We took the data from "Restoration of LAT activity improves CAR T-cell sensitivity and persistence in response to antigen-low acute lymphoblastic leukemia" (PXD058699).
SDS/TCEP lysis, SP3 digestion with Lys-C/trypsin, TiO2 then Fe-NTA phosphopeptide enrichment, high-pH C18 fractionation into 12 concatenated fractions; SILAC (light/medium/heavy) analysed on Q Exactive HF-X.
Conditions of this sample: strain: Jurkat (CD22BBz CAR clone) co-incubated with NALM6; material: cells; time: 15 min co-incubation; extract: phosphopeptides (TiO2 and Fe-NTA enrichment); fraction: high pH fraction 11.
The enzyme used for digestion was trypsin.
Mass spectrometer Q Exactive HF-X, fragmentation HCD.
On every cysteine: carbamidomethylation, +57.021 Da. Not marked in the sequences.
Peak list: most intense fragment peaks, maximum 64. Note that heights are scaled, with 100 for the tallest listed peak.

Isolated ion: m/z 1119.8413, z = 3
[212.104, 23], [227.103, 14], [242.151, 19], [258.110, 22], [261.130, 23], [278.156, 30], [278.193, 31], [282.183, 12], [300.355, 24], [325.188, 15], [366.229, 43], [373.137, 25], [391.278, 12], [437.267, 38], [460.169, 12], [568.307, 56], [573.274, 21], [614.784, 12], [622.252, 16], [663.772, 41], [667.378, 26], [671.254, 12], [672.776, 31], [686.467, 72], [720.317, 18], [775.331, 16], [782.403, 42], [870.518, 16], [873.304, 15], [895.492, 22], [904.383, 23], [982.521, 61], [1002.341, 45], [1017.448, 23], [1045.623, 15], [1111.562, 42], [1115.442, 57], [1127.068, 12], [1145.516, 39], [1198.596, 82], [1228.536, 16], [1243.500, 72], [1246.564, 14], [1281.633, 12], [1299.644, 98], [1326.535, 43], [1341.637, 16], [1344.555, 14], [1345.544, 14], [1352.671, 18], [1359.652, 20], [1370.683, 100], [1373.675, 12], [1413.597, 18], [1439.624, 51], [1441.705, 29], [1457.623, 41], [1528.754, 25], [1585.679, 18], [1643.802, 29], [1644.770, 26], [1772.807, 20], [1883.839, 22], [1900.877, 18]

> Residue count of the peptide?
A total of 30 residues.

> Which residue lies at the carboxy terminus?
It is lysine (K).

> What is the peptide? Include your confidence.
DR(+6.02)PS(+79.97)ESDELQTIQEDSAATSESLDVMASQK(+4.03)
Estimated probability: 95%

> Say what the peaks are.
| m/z | ion |
|---|---|
| 242.151 | internal LQ |
| 258.110 | internal QE |
| 261.130 | b2-NH3 |
| 278.156 | b2 |
| 325.188 | y6-H2O²⁺ |
| 366.229 | y3 |
| 373.137 | internal QED |
| 437.267 | y4 |
| 460.169 | internal QEDS |
| 568.307 | y5 |
| 573.274 | b5-H3PO4 |
| 622.252 | b10²⁺ |
| 663.772 | b11-H2O²⁺ |
| 667.378 | y6 |
| 671.254 | b5 |
| 672.776 | b11²⁺ |
| 720.317 | b12-H2O²⁺ |
| 775.331 | b7-H3PO4 |
| 782.403 | y7 |
| 873.304 | b7 |
| 895.492 | y8 |
| 904.383 | b8-H3PO4 |
| 982.521 | y9 |
| 1002.341 | b8 |
| 1017.448 | b9-H3PO4 |
| 1111.562 | y10 |
| 1115.442 | b9 |
| 1145.516 | b10-H3PO4 |
| 1198.596 | y11 |
| 1243.500 | b10 |
| 1246.564 | b11-H3PO4 |
| 1281.633 | y12-H2O |
| 1299.644 | y12 |
| 1326.535 | b11-H2O |
| 1344.555 | b11 |
| 1352.671 | y13-H2O |
| 1359.652 | b12-H3PO4 |
| 1370.683 | y13 |
| 1439.624 | b12-H2O |
| 1441.705 | y14 |
| 1457.623 | b12 |
| 1528.754 | y15 |
| 1585.679 | b13 |
| 1772.807 | y17 |
| 1883.839 | y18-NH3 |
| 1900.877 | y18 |